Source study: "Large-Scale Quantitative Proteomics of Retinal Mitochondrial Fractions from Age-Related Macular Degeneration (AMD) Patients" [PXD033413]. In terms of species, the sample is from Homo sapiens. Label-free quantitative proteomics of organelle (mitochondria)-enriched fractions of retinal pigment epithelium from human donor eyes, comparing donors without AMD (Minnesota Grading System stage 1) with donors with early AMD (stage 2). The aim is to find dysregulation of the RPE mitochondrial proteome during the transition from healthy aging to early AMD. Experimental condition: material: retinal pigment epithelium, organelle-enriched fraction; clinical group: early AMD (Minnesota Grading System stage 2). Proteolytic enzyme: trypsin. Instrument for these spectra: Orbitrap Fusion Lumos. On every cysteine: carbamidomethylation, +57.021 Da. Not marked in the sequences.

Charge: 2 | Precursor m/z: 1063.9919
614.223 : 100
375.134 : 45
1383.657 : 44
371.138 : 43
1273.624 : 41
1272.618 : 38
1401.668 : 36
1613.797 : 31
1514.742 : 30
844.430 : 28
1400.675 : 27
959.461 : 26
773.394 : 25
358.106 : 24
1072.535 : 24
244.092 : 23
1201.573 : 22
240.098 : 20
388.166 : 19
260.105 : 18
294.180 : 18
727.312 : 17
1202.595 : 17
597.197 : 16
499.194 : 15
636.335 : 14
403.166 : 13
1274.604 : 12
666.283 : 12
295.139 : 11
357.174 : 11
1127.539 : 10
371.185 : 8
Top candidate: (pyro)-QQMQDIQAEIDAHNDIFK
How sure: 0.99
Modifications: cyclisation to pyroglutamate on the N-terminus
Elemental formula: C91H139N25O32S
Monoisotopic mass: 2125.9739 Da
Matched intensity: 80%
Backbone bonds with an ion: 13 of 17
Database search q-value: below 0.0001
Fragment matches:
614.223 : 100 [b(5)]
375.134 : 45 [internal MQD]
1383.657 : 44 [y(12)-NH3]
371.138 : 43 [b(3)]
1273.624 : 41 [y(11) 13C]
1272.618 : 38 [y(11)]
1401.668 : 36 [y(12) 13C]
1613.797 : 31 [unassigned]
1514.742 : 30 [unassigned]
844.430 : 28 [y(7)]
1400.675 : 27 [y(12)]
959.461 : 26 [y(8)]
773.394 : 25 [y(6)]
358.106 : 24 [unassigned]
1072.535 : 24 [y(9)]
244.092 : 23 [internal QD]
1201.573 : 22 [y(10)]
240.098 : 20 [b(2)]
388.166 : 19 [internal QMQ]
260.105 : 18 [internal QM]
294.180 : 18 [y(2)]
727.312 : 17 [b(6)]
1202.595 : 17 [unassigned]
597.197 : 16 [b(5)-NH3]
499.194 : 15 [b(4)]
636.335 : 14 [y(5)]
403.166 : 13 [unassigned]
1274.604 : 12 [unassigned]
666.283 : 12 [unassigned]
295.139 : 11 [unassigned]
357.174 : 11 [internal QDI]
1127.539 : 10 [unassigned]
371.185 : 8 [unassigned]